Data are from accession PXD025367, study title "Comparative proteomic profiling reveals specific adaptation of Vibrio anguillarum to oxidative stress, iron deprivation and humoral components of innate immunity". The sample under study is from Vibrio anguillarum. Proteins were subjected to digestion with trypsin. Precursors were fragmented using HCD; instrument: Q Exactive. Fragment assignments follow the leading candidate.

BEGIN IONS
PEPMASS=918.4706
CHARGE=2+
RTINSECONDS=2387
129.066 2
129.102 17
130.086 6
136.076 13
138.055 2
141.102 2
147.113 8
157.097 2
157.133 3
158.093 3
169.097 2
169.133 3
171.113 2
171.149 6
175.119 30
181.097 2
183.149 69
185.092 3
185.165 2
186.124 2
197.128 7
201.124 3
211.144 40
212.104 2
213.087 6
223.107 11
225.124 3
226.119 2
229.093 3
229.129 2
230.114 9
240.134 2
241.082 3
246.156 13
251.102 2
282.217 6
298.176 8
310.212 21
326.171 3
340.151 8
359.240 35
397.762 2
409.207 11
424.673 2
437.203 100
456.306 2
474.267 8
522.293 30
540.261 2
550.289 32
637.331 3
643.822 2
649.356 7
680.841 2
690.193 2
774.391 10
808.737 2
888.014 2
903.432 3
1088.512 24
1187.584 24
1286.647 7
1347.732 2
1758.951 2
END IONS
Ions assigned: 175.12 (y1), 246.16 (y2), 359.24 (y3), 474.27 (y4), 637.33 (y5), 774.39 (y6), 903.43 (y7), 1088.51 (y9), 1187.58 (y10), 1286.65 (y11), 225.12 (b2), 340.15 (b3), 437.20 (b4), 550.29 (b5), 649.36 (b6), 158.09 (y1-NH3), 229.13 (y2-NH3), 197.13 (a2), 409.21 (a4), 522.29 (a5), 129.10 (int(VG-CO)), 157.10 (int(VG)), 183.15 (int(PL-CO)), 185.09 (int(DP-CO)), 211.14 (int(PL)), 213.09 (int(DP)), 310.21 (int(PLV)), 326.17 (int(LDP)), 136.08 (imm. Y)
Putative peptide: [Gln->pyro-Glu]-QLDPLVVGQEHYDIAR [99%]
PTMs: cyclisation to pyroglutamate on the N-terminus | Formula: C82H126N22O26 | Monoisotopic mass: 1834.9214 Da | Precursor error: +2.9 ppm | Intensity explained: 83% | Protein: ATP synthase subunit beta (atpD, A0A191W7F8) | Position in protein: 351-366 | Protein's organism: Vibrio anguillarum